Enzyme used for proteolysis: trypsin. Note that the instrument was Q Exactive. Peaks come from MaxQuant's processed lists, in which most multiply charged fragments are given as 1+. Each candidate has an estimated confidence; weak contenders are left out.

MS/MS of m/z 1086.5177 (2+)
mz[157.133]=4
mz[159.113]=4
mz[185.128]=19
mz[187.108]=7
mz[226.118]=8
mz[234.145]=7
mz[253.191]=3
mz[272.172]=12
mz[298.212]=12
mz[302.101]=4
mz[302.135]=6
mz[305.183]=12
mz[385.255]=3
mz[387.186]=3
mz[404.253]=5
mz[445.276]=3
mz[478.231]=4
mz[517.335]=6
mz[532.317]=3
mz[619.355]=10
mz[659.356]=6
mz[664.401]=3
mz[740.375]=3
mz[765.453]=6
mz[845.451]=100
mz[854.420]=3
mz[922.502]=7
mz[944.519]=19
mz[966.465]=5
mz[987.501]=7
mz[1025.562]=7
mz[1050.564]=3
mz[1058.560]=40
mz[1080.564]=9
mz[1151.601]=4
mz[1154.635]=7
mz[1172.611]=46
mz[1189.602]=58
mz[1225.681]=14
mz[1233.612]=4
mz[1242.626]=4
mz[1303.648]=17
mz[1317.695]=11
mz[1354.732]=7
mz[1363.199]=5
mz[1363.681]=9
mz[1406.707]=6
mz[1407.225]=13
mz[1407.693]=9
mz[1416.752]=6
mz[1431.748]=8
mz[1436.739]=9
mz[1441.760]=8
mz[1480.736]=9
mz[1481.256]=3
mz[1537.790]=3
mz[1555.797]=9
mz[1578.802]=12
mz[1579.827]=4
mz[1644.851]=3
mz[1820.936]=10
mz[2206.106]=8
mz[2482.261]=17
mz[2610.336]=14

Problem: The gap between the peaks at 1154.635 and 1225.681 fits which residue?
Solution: The observed gap, 71.046, agrees with the residue mass of alanine (A), 71.037.

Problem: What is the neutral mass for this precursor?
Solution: Subtract 1.00728 from the m/z and multiply the result by 2: 2171.021 Da.

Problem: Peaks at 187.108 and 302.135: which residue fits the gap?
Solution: Delta = 115.027; match: aspartate (D) (residue mass 115.027).

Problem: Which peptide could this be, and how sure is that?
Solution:
- SVDADENSEAEFLTFLVASK	high

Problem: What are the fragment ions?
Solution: 159.113 = a2; 187.108 = b2; 234.145 = y2; 302.135 = b3; 305.183 = y3; 404.253 = y4; 517.335 = y5; 664.401 = y6; 765.453 = y7; 1154.635 = y10; 1225.681 = y11; 1354.732 = y12; 1441.760 = y13; 1537.790 = y14-18; 1555.797 = y14